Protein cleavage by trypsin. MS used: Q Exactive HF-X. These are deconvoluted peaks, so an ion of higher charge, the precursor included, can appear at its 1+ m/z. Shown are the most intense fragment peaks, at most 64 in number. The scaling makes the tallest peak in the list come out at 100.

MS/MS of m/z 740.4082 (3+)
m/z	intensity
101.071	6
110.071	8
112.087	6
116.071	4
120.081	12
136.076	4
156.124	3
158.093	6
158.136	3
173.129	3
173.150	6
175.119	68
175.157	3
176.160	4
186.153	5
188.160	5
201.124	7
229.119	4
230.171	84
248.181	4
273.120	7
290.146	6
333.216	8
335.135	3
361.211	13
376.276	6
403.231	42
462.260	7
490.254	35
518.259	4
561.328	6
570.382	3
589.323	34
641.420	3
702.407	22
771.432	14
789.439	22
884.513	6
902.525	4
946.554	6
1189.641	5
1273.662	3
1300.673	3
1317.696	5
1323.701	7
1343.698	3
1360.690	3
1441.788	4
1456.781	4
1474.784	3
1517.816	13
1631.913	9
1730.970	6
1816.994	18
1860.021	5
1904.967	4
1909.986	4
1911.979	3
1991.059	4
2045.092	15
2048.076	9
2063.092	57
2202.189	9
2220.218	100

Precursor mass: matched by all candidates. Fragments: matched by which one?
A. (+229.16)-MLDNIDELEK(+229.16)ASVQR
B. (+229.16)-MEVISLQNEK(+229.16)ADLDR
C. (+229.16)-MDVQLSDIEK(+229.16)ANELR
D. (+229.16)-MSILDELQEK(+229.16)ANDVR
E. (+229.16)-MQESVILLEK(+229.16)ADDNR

B fits best. b and y ions that find a matching peak: 5 for A, 17 for B, 3 for C, 5 for D and 5 for E.

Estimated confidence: 99%
Matched peaks: 101.07 = imm(Q); 112.09 = imm(R-NH3); 158.09 = y1-NH3; 173.13 = internal IS-CO; 175.12 = y1; 201.12 = internal IS; 229.12 = internal EV; 230.17 = whole tag; 273.12 = y2-NH3; 290.15 = y2; 333.22 = a1; 361.21 = b1; 403.23 = y3; 462.26 = a2; 490.25 = b2; 518.26 = y4; 561.33 = a3; 589.32 = b3; 702.41 = b4; 771.43 = b5-H2O; 789.44 = b5; 884.51 = b6-H2O; 902.53 = b6; 946.55 = y6; 1189.64 = y8; 1273.66 = b9; 1300.67 = y9-NH3; 1317.70 = y9; 1517.82 = y11; 1816.99 = b12; 2045.09 = b14